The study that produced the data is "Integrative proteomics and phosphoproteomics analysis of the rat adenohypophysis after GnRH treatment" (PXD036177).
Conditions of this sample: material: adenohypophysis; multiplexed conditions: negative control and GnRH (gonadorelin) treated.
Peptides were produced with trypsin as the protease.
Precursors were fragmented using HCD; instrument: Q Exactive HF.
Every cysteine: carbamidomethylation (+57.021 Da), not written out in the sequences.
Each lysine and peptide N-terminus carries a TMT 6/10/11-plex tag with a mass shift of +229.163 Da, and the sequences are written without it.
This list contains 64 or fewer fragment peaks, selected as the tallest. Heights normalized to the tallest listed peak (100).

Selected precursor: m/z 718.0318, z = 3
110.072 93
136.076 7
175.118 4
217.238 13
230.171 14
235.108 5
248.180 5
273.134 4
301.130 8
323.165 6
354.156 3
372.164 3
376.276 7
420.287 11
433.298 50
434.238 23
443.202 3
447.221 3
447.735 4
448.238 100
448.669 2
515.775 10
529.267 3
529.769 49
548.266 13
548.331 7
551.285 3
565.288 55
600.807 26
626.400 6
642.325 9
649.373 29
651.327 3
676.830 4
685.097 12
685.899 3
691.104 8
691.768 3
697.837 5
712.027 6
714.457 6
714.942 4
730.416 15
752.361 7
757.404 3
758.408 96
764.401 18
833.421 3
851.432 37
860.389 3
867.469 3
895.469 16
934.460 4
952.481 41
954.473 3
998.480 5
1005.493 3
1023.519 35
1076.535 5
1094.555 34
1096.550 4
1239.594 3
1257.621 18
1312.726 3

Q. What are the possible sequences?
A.
#1 GCTPLHYAATSDTDGK, 99%

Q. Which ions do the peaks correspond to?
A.
- immonium H, 110.07
- immonium Y, 136.08
- tag ion, 230.17
- internal YA, 235.11
- internal HY-CO, 273.13
- internal HY, 301.13
- y1+, 376.28
- y2+, 433.30
- internal HYAA, 443.20
- b2+, 447.22
- b6++, 448.24
- b7++, 529.77
- b3+, 548.27
- b8++, 565.29
- b9++, 600.81
- b10-H2O++, 642.33
- y4+, 649.37
- b10++, 651.33
- y11++, 697.84
- precursor-H2O+++, 712.03
- a5+, 730.42
- b12++, 752.36
- b5+, 758.41
- y5+, 764.40
- y6-H2O+, 833.42
- y6+, 851.43
- a6+, 867.47
- b6+, 895.47
- y7+, 952.48
- y8+, 1023.52
- y9-H2O+, 1076.54
- y9+, 1094.56
- y10+, 1257.62